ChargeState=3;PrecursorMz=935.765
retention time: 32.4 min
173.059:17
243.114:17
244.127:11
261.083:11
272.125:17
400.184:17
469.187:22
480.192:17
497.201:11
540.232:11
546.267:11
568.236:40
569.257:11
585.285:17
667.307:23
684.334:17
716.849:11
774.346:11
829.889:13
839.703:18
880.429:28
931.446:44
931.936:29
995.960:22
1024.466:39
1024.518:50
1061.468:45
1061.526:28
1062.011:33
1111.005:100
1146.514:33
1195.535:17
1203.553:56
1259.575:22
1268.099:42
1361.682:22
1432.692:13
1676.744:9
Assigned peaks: y19^2 (1111.01); y21^2 (1203.55); y18^2 (1061.47); y16^2 (931.45); b6-17 (568.24); y9 (1024.47); y20^2 (1146.51); y16^2+i (931.94); y7 (880.43); b7-17 (667.31); y17^2 (995.96); y12 (1361.68); b2 (173.06); b7 (684.33); int(QN) (243.11); b3 (272.13); b4 (400.18); b6 (585.29); y15-17^2 (829.89); y13 (1432.69); a3 (244.13); b5-17 (497.20); y13^2 (716.85); y14^2 (774.35)
What it could be:
  DGVQNAVMEWQDATHVSGPYLC(cam)TAR 0.99
Modified residues: carbamidomethylation on C22 | Formula: C119H181N35O40S2 | Bonds covered: 13 of 24 | Protein match: Ig-like domain-containing protein (T265_15462, A0A074YYL9) | Species: Opisthorchis viverrini | Neutral mass: 2804.273 Da | Residues the ladder does not order: D1-G2, W10-Q11, T14-V16, S17-G18, P19-R25

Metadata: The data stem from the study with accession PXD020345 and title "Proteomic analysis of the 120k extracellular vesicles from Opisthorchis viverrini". The specimen is from Opisthorchis viverrini. The study characterises the proteome of purified 120k extracellular vesicles secreted by adult Opisthorchis viverrini liver flukes. The vesicles were split by sequential extraction into surface peptides released by trypsin shaving, intravesicular cargo proteins and membrane proteins. Cargo and membrane proteins were each run on a gel and cut into five slices. Recorded for this sample: material: 120k extracellular vesicles from adult worm excretory/secretory products; medium: RPMI 1640 with 1% glucose; extract: intravesicular cargo proteins (sonication release); fraction: gel slice 3. Enzyme used for proteolysis: trypsin. Tandem mass spectra were obtained on TripleTOF 6600.